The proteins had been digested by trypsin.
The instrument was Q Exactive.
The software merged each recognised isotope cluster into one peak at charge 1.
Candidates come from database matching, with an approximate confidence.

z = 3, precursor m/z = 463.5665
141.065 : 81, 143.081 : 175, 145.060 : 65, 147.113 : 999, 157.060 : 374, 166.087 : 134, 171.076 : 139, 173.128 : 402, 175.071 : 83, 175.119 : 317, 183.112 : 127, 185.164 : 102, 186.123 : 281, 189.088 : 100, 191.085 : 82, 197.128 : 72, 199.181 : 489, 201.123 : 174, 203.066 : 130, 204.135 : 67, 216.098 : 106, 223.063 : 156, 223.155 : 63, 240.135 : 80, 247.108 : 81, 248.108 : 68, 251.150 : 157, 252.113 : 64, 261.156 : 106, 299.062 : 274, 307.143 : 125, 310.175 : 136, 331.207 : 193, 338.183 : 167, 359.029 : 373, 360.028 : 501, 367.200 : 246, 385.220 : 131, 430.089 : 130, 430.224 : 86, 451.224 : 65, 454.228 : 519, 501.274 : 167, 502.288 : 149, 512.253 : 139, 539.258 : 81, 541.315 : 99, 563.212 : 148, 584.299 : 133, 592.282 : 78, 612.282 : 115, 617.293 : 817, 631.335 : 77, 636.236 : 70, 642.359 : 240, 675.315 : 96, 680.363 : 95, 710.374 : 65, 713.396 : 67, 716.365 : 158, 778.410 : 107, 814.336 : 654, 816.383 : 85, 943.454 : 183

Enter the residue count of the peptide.
13 residues long.

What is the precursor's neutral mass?
1387.678 Da; that is (m/z − 1.00728) times 3.

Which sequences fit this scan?
SDNVM(+15.99)IATGVHTK
Estimated confidence: very strong
Lower-ranked matches: none close

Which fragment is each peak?
| m/z | ion |
|---|---|
| 147.113 | y1 |
| 175.071 | a2 |
| 203.066 | b2 |
| 385.220 | y3 |
| 541.315 | y5 |
| 563.212 | b5 |
| 642.359 | y6 |
| 713.396 | y7 |

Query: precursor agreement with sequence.
The m/z should be 463.5661 in theory, so the error is +0.8 ppm.

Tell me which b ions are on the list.
b2 and b5.

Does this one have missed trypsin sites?
No site was missed.